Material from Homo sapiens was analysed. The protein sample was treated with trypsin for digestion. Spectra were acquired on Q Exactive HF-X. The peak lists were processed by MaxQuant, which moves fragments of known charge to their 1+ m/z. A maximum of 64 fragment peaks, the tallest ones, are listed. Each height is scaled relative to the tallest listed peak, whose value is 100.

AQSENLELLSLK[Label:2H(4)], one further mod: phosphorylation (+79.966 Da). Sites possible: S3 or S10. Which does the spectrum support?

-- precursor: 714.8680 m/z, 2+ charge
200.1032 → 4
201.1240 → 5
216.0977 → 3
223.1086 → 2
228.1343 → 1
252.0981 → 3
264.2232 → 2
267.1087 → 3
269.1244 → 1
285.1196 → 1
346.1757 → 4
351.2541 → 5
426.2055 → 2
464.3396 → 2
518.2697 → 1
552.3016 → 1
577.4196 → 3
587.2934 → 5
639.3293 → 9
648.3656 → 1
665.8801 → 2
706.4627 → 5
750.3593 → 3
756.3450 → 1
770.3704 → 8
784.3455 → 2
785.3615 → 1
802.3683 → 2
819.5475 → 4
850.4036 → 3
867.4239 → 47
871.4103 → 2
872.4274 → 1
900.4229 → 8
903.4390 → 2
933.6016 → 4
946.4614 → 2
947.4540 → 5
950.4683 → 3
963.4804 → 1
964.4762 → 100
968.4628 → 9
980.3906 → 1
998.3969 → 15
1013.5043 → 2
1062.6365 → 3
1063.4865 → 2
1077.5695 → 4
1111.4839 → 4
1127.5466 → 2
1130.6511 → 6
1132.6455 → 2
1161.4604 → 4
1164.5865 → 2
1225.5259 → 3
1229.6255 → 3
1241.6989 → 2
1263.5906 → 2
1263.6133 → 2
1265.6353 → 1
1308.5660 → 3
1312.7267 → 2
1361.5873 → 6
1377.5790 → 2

The peptide is AQS[Phospho]ENLELLSLK[Label:2H(4)]; the site is S3. y3 at 351.2541, y6 at 706.4627 and y7 at 819.5475 can be matched with the modification on S3, but not with it on S10.

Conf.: 0.99
What each peak is:
264.2232 y2 +LK[Label:2H(4)]
351.2541 y3 +S
464.3396 y4 +L
577.4196 y5 +L
706.4627 y6 +E
819.5475 y7 +L
933.6016 y8 +N
1062.6365 y9 +E
1229.6255 y10 +S[Phospho]
200.1032 b2 +AQ
269.1244 b3-H3PO4
867.4239 b8-H3PO4
665.8801 p-H3PO4++